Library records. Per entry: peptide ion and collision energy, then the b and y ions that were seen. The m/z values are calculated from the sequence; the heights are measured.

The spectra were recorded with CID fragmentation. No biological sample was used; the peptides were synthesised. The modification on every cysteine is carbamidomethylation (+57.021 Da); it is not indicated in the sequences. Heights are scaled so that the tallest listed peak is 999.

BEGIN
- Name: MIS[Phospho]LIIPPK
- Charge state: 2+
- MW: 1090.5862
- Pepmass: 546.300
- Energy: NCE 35
          m/z (Th) Relative intensity                ion
           244.166                100                y_2
           245.132                 60                b_2
           341.218                999                y_3
           412.130                 30                b_3
           424.238                739            y_7(2+)
           454.302                130                y_4
           480.780                 50            y_8(2+)
           525.214                 40                b_4
           567.386                 50                y_5
           638.298                190                b_5
           680.471                 30                y_6
           751.382                240                b_6
           847.469                170                y_7
           848.435                100                b_7
           945.488                100                b_8
           960.553                 20                y_8
END

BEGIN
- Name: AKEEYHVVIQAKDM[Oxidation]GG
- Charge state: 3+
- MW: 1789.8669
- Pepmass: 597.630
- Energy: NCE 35
          m/z (Th) Relative intensity                ion
           200.139                 70                b_2
           280.096                 30                y_3
           311.148                 20            b_5(2+)
           329.182                 40                b_3
           361.661                 30            y_7(2+)
           379.677                300            b_6(2+)
           395.123                 70                y_4
           418.203                110            y_8(2+)
           429.211                380            b_7(2+)
           458.225                 60                b_4
           467.737                 20            y_9(2+)
           478.745                490            b_8(2+)
           517.271                 50           y_10(2+)
           523.218                210                y_5
           535.287                569            b_9(2+)
           585.800                 80           y_11(2+)
           621.288                 50                b_5
           634.835                150           b_11(2+)
           667.332                210           y_12(2+)
           698.883                 20           b_12(2+)
           722.314                360                y_7
           731.853                 60           y_13(2+)
           756.396                 90           b_13(2+)
           758.347                320                b_6
           796.375                999           y_14(2+)
           829.914                 90           b_14(2+)
           835.398                589                y_8
           857.415                150                b_7
           858.425                 80           b_15(2+)
           860.422                 20           y_15(2+)
           934.466                330                y_9
           956.484                140                b_8
          1033.535                 70               y_10
          1069.568                 60                b_9
END

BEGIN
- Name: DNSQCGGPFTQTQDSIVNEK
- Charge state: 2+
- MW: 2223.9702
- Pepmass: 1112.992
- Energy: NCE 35
          m/z (Th) Relative intensity                ion
           390.198                444                y_3
           445.168                 62                b_4
           489.267                493                y_4
           602.351                160                y_5
           605.198                123                b_5
           631.815                 12           y_11(2+)
           662.220                 25                b_6
           689.383                308                y_6
           705.349                 25           y_12(2+)
           719.241                 62                b_7
           753.875                 49           y_13(2+)
           782.386                 86           y_14(2+)
           804.410                358                y_7
           810.897                 62           y_15(2+)
           816.294                 74                b_8
           890.912                555           y_16(2+)
           932.468                247                y_8
           954.941                555           y_17(2+)
           963.362                333                b_9
           998.457                530           y_18(2+)
          1033.516                999                y_9
          1055.479                259           y_19(2+)
          1064.410                222               b_10
          1161.575                419               y_10
          1192.469                321               b_11
          1262.622                863               y_11
          1293.516                 99               b_12
          1409.691                 74               y_12
          1421.575                136               b_13
          1506.743                654               y_13
          1536.602                247               b_14
          1563.765                308               y_14
          1620.786                444               y_15
          1623.634                 99               b_15
          1736.718                222               b_16
          1780.817                284               y_16
          1835.786                382               b_17
          1949.829                123               b_18
END

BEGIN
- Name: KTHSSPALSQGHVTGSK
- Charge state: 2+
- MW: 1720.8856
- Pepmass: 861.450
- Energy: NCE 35
          m/z (Th) Relative intensity                ion
           291.166                 70                y_3
           367.209                 30                b_3
           392.214                250                y_4
           411.727                 20            b_8(2+)
           454.241                100                b_4
           491.282                 80                y_5
           541.273                140                b_5
           542.791                 50           y_11(2+)
           547.783                 20           b_11(2+)
           591.317                 10           y_12(2+)
           616.313                 20           b_12(2+)
           628.341                 60                y_6
           634.833                 30           y_13(2+)
           665.847                 60           b_13(2+)
           678.349                 40           y_14(2+)
           685.363                250                y_7
           709.363                 70                b_7
           716.371                 70           b_14(2+)
           744.881                 90           b_15(2+)
           746.879                310           y_15(2+)
           788.397                340           b_16(2+)
           797.403                490           y_16(2+)
           813.421                170                y_8
           822.447                300                b_8
           900.453                340                y_9
           909.479                 90                b_9
          1013.537                130               y_10
          1037.537                 50               b_10
          1084.575                 60               y_11
          1094.559                100               b_11
          1181.627                999               y_12
          1231.618                130               b_12
          1268.659                350               y_13
          1330.686                270               b_13
          1355.691                230               y_14
          1431.734                 20               b_14
          1492.750                 30               y_15
END

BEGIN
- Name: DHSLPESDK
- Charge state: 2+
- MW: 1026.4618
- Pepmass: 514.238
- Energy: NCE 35
          m/z (Th) Relative intensity                ion
           239.611                 19            y_4(2+)
           253.093                759                b_2
           340.125                111                b_3
           349.172                130                y_3
           441.185                 37            b_8(2+)
           453.209                166                b_4
           456.725                462            y_8(2+)
           478.214                 19                y_4
           575.267                462                y_5
           679.305                 74                b_6
           688.351                296                y_6
           775.383                999                y_7
           881.364                 74                b_8
END

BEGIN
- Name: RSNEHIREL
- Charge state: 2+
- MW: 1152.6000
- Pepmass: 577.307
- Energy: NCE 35
          m/z (Th) Relative intensity                ion
           312.646                111            b_5(2+)
           358.183                 83                b_3
           369.188                 28            b_6(2+)
           417.246                111                y_3
           447.239                694            b_7(2+)
           455.741                 83            y_7(2+)
           487.226                638                b_4
           499.257                222            y_8(2+)
           511.760                999            b_8(2+)
           530.330                194                y_4
           624.285                305                b_5
           667.389                527                y_5
           737.369                166                b_6
           796.431                 55                y_6
           910.474                 28                y_7
           997.506                166                y_8
END

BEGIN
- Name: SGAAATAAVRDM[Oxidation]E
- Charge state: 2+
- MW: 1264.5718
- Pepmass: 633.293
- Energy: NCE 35
          m/z (Th) Relative intensity                ion
           216.098                 30                b_3
           287.135                 90                b_4
           295.096                 60                y_2
           358.172                170                b_5
           410.123                240                y_3
           428.735                 20           b_10(2+)
           454.711                 40            y_8(2+)
           459.220                120                b_6
           486.249                 90           b_11(2+)
           490.229                 20            y_9(2+)
           525.748                 20           y_10(2+)
           530.257                230                b_7
           559.767                529           b_12(2+)
           561.266                 10           y_11(2+)
           566.224                999                y_4
           601.294                879                b_8
           665.292                759                y_5
           700.362                390                b_9
           736.329                929                y_6
           807.367                669                y_7
           856.464                470               b_10
           908.414                689                y_8
           971.490                120               b_11
           979.451                300                y_9
          1050.488                 30               y_10
          1118.526                 50               b_12
END

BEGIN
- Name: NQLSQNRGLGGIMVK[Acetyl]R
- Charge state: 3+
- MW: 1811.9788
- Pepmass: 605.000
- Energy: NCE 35
          m/z (Th) Relative intensity                ion
           243.109                120                b_2
           288.170                 30            y_4(2+)
           344.712                 20            y_5(2+)
           345.224                 50                y_2
           356.193                110                b_3
           373.223                 10            y_6(2+)
           401.734                 20            y_7(2+)
           421.217                 20            b_7(2+)
           443.225                 30                b_4
           444.293                150                y_3
           449.728                 30            b_8(2+)
           458.276                 30            y_8(2+)
           486.787                 20            y_9(2+)
           506.270                100            b_9(2+)
           534.781                 40           b_10(2+)
           563.292                110           b_11(2+)
           564.837                 70           y_10(2+)
           571.283                 60                b_5
           575.333                330                y_4
           619.834                100           b_12(2+)
           621.859                110           y_11(2+)
           685.326                170                b_6
           688.417                 40                y_5
           729.404                639           y_13(2+)
           734.888                 60           b_14(2+)
           745.439                 80                y_6
           785.946                999           y_14(2+)
           802.460                220                y_7
           819.941                 40           b_15(2+)
           841.427                 30                b_7
           849.975                 10           y_15(2+)
           898.449                 10                b_8
           915.544                 10                y_8
           972.566                 20                y_9
          1011.533                 20                b_9
          1125.576                 10               b_11
END

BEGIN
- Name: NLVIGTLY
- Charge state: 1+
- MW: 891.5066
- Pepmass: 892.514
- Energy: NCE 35
          m/z (Th) Relative intensity                ion
           295.165                 73                y_2
           327.203                122                b_3
           396.213                 85                y_3
           440.287                134                b_4
           453.234                 24                y_4
           497.308                158                b_5
           566.318                366                y_5
           598.356                865                b_6
           665.387                134                y_6
           711.440                999                b_7
           778.471                 37                y_7
END

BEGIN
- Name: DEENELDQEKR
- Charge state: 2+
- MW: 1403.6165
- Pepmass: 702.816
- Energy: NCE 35
          m/z (Th) Relative intensity                ion
           245.077                569                b_2
           303.214                 40                y_2
           338.175                 60            y_5(2+)
           374.119                629                b_3
           394.717                 60            y_6(2+)
           459.238                 30            y_7(2+)
           488.162                 30                b_4
           516.259                240            y_8(2+)
           560.315                 40                y_4
           580.781                999            y_9(2+)
           615.760                629           b_10(2+)
           617.205                150                b_5
           645.302                480           y_10(2+)
           675.342                659                y_5
           730.289                 20                b_6
           788.426                 40                y_6
           845.316                 20                b_7
          1031.512                889                y_8
          1160.554                240                y_9
          1230.512                390               b_10
END

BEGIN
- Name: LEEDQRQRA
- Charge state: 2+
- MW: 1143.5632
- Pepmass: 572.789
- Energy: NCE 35
          m/z (Th) Relative intensity                ion
           243.134                 57                b_2
           246.156                 29                y_2
           329.691                999            y_5(2+)
           372.177                 29                b_3
           374.215                 86                y_3
           387.204                128            y_6(2+)
           451.726                599            y_7(2+)
           487.203                 29                b_4
           516.247                 86            y_8(2+)
           528.265                371            b_8(2+)
           530.316                 43                y_4
           658.374                 29                y_5
           771.363                 57                b_6
           773.401                 57                y_6
           902.444                185                y_7
END